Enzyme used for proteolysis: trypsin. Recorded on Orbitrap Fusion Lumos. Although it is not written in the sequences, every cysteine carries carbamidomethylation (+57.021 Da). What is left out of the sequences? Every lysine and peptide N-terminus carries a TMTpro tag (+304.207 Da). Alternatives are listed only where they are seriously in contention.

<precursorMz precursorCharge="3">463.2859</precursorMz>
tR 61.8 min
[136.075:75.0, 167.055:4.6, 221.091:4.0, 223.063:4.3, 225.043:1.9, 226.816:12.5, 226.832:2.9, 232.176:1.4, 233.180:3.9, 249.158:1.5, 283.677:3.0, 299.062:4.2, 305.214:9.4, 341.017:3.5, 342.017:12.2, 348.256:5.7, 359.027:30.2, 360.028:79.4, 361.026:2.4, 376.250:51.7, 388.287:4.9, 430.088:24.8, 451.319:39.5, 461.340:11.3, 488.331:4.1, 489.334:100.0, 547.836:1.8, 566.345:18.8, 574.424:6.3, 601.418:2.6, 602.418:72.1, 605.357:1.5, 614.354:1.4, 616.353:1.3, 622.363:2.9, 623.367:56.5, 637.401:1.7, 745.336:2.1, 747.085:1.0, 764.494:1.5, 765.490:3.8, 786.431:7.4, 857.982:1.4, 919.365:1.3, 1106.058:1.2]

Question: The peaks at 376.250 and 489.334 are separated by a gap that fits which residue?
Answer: The gap amounts to 113.084; the matching residue is leucine or isoleucine (L/I) at residue mass 113.084.

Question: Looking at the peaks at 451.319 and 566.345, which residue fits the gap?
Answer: It works out to 115.026, which fits aspartate (D) (residue mass 115.027).

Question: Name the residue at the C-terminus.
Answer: K, that is, lysine.

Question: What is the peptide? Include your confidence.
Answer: AILYGDK
Match probability: 99%
Other possibilities: none

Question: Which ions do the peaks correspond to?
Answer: {"b2": 489.334, "imm Y": 136.075, "b3": 602.418, "y3": 623.367, "b1": 376.250, "y1": 451.319, "y2": 566.345, "a2": 461.340, "cleaved tag": 305.214, "y4": 786.431, "a3": 574.424, "a1": 348.256, "internal YG": 221.091, "y2 2+": 283.677, "y3-H2O": 605.357}

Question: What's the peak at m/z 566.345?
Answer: mz=566.345; ion=y2; description=the last 2 residues (DK), charge 1+

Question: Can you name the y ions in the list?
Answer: y1, y2, y3 and y4.

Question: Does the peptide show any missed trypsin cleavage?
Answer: None were missed.

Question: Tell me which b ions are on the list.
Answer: b1, b2 and b3.